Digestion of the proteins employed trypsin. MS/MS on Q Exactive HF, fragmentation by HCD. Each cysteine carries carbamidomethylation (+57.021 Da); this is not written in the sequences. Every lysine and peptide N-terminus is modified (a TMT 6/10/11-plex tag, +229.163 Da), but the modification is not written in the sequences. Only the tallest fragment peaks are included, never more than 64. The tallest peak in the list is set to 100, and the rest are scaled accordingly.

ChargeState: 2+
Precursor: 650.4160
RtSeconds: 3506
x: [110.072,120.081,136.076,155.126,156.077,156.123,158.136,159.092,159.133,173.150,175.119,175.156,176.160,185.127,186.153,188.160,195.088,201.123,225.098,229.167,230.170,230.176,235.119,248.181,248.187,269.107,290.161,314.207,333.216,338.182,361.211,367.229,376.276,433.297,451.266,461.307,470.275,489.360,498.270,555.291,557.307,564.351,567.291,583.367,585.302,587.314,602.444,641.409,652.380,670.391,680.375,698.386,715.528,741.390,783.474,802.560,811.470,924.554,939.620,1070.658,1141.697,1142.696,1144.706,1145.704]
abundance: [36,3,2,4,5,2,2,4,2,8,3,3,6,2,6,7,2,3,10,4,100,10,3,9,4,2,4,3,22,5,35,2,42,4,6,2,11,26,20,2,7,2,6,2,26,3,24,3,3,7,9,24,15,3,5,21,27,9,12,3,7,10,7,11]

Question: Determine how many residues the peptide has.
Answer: Peptide length = 7 residues.

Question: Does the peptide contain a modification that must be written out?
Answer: No, none.

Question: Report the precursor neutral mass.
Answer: Mass (neutral) 1298.817 Da, computed as (m/z − 1.00728) × 2.

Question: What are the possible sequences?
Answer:
1) MHSLLIK (prob. 99%)

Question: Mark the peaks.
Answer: 110.072 (imm(H)), 201.123 (int(SL)), 225.098 (int(HS)), 230.170 (whole tag), 314.207 (int(SLL)), 333.216 (a1), 338.182 (int(HSL)), 361.211 (b1), 376.276 (y1), 451.266 (int(HSLL)), 461.307 (y6-H2O++), 470.275 (a2), 489.360 (y2), 498.270 (b2), 557.307 (a3), 567.291 (b3-H2O), 585.302 (b3), 602.444 (y3), 641.409 (prec-H2O++), 670.391 (a4), 680.375 (b4-H2O), 698.386 (b4), 715.528 (y4), 783.474 (a5), 802.560 (y5), 811.470 (b5), 924.554 (b6), 939.620 (y6)

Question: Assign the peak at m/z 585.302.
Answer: The signal at m/z 585.302 is annotated b3: the first 3 residues (MHS), charge 1+.

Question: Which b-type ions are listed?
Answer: b1, b2, b3, b4, b5 and b6.